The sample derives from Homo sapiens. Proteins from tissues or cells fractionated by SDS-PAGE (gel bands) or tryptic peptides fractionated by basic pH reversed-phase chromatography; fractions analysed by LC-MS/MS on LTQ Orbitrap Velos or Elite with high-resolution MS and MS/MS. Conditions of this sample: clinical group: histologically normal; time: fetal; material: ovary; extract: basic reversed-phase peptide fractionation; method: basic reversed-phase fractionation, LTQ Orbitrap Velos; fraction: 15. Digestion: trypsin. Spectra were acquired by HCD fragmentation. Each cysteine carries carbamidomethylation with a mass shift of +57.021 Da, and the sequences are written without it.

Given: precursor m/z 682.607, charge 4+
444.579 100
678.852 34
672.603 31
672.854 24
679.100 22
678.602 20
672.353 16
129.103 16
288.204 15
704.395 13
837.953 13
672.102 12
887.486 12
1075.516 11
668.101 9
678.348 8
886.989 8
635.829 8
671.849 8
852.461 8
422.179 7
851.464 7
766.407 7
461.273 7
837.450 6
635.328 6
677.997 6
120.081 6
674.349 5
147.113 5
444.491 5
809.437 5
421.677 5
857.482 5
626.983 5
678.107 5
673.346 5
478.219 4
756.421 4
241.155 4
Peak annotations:
120.081 immonium F
129.103 y1-H2O
147.113 y1
421.677 b7++
461.273 y4
478.219 b8++
635.328 y12++
635.829 y12++ isotope
678.348 p-NH3++++
678.602 p-NH3++++ isotope
678.852 p-NH3++++ 2nd isotope
679.100 p-NH3++++ 3rd isotope
704.395 y7
837.450 y15++
851.464 y8
852.461 y8 isotope
886.989 y16++
887.486 y16++ isotope
1075.516 b19-H2O++
Best match: [Carbamyl]-MEKGEHSIVYLKPSYAFGSVGKEK
Confidence in the match: 0.90
Theoretical neutral mass: 2726.3738 Da | Intensity explained: 42% | Backbone bonds with an ion: 8 of 23 | Protein's organism: Homo sapiens | Neutral mass: 2726.399 Da | Order not fixed by the main ion series: M1-S7, Y10-K12, P13-A16, G18-V20, G21-E23